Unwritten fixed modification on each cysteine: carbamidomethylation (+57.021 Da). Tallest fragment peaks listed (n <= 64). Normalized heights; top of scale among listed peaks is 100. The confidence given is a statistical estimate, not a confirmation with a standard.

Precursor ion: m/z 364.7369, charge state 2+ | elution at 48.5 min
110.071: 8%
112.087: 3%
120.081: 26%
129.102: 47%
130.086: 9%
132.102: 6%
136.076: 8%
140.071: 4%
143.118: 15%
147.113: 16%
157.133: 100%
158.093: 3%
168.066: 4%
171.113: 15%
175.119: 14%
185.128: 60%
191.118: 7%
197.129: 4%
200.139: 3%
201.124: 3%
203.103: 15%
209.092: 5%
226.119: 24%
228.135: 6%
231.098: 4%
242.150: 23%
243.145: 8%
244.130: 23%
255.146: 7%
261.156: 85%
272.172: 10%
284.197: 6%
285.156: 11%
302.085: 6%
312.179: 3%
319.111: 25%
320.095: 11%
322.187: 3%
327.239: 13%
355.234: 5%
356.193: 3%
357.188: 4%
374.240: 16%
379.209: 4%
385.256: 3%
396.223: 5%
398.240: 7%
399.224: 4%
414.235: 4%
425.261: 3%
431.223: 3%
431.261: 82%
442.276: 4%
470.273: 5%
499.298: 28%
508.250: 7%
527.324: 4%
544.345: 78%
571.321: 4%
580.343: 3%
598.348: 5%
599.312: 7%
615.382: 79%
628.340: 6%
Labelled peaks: 147.113 -> y(1); 261.156 -> y(2); 374.240 -> y(3); 431.261 -> y(4); 544.345 -> y(5); 615.382 -> y(6); 185.128 -> b(2); 355.234 -> b(4); 129.102 -> y(1)-H2O; 130.086 -> y(1)-NH3; 243.145 -> y(2)-H2O; 244.130 -> y(2)-NH3; 414.235 -> y(4)-NH3; 527.324 -> y(5)-NH3; 157.133 -> a(2); 327.239 -> a(4); 143.118 -> internal-IG-CO; 171.113 -> internal-IG; 200.139 -> internal-IN-CO; 228.135 -> internal-IN; 242.150 -> internal-AIG; 284.197 -> internal-IGI; 285.156 -> internal-GIN; 398.240 -> internal-IGIN
Call: IAIGINK
How sure: 99%
Could also be: none
Chemical formula: C33H61N9O9 | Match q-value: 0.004 | Neutral mass: 727.459 Da | Order not fixed by the main ion series: none

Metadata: Protease for the digest: trypsin. Peptides were fragmented with HCD and the spectra were recorded on Orbitrap Exploris 480.